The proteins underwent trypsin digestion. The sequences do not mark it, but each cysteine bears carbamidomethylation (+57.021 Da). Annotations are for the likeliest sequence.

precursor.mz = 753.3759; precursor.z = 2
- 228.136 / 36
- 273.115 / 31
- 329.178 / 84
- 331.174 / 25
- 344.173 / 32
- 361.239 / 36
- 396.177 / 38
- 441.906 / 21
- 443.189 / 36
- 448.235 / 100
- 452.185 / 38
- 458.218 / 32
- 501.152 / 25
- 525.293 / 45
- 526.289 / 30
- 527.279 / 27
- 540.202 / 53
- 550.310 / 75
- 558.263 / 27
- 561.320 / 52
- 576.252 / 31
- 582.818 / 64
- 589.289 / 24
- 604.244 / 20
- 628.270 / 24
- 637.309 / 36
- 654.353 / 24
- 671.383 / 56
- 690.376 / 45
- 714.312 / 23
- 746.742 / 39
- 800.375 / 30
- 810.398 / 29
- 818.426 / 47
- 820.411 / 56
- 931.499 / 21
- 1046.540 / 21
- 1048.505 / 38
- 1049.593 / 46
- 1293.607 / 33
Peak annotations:
- b3, 329.178
- y3-NH3, 344.173
- b4-NH3, 443.189
- y4, 448.235
- internal EQLS, 458.218
- y5, 561.320
- y10²⁺, 589.289
- y11-H2O²⁺, 637.309
- y7, 818.426
- y8, 931.499
- y9, 1046.540
Top candidate: TLNMDLEQLSDVK (prob. 0.99)
Formula: C63H108N16O24S | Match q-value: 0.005 | Observed mass: 1504.737 Da | Cleavage: one end was not made by the enzyme | Order taken from the database: T1-N3, E7-Q8, S10-K13